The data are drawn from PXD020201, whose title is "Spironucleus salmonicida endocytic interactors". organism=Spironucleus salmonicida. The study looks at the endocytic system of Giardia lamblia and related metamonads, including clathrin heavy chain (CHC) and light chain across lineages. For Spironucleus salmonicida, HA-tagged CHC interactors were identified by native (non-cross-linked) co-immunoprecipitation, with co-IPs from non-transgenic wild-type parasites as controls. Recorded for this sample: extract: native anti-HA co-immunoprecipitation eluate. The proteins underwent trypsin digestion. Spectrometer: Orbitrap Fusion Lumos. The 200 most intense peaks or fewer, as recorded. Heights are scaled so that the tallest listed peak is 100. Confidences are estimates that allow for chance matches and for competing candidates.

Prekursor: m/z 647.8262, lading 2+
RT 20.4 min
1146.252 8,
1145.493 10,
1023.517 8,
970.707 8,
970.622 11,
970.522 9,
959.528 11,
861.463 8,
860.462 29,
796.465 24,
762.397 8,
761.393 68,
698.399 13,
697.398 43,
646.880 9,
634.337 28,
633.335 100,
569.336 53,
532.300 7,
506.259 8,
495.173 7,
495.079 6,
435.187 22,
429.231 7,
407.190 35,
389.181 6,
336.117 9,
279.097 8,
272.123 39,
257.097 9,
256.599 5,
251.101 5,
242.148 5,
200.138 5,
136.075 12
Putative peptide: VGDYVQPM[+15.9949]TIR
ID confidence: 90%
Chemical formula: C56H91N15O18S; Error: -0.7 ppm; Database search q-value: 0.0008; Organism: Spironucleus salmonicida
Identified fragments:
136.075,immonium Y
251.101,DY-CO internal
272.123,b3
279.097,DY internal
336.117,GDY internal
407.190,a4
435.187,b4
569.336,y5-CH4SO
633.335,y5
634.337,y5 isotope
697.398,y6-CH4SO
698.399,y6-CH4SO isotope
761.393,y6
762.397,y6 isotope
796.465,y7-CH4SO
860.462,y7
861.463,y7 isotope
959.528,y8-CH4SO
1023.517,y8